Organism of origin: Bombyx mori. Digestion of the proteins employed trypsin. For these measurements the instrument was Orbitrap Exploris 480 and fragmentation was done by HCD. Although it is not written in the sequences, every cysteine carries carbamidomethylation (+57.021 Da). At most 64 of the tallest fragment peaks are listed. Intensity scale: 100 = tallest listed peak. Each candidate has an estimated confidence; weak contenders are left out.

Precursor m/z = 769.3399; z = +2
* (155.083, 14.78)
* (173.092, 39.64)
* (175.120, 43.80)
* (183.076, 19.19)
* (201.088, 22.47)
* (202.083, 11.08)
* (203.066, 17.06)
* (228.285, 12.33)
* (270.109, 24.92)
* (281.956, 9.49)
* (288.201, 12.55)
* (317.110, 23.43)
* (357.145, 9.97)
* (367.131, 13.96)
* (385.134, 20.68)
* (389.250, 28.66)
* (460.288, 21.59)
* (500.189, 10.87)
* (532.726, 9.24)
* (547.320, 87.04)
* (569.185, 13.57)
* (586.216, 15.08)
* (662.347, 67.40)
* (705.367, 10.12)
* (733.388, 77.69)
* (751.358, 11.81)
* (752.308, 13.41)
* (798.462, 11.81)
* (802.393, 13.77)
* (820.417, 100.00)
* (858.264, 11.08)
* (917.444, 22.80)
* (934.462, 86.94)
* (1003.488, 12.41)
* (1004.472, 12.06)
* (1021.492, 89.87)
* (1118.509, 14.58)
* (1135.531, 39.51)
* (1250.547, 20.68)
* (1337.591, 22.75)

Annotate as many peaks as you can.
175.120 -> y1 +R, 288.201 -> y2 +I, 389.250 -> y3 +T, 460.288 -> y4 +A, 547.320 -> y5 +S, 662.347 -> y6 +D, 733.388 -> y7 +A, 820.417 -> y8 +S, 934.462 -> y9 +N, 1021.492 -> y10 +S, 1135.531 -> y11 +N, 1250.547 -> y12 +D, 1337.591 -> y13 +S, 201.088 -> b2 +EA, 802.393 -> y8-H2O, 917.444 -> y9-NH3, 1003.488 -> y10-H2O, 1004.472 -> y10-NH3, 1118.509 -> y11-NH3, 183.076 -> b2-H2O, 270.109 -> b3-H2O, 385.134 -> b4-H2O, 586.216 -> b6-H2O, 173.092 -> a2, 202.083 -> int NS, 203.066 -> int SD, 317.110 -> int SDN

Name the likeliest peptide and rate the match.
1. EASDNSNSADSATIR (99%)

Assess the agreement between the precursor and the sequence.
The calculated m/z comes out at 769.3399, for an error of 0.0 ppm.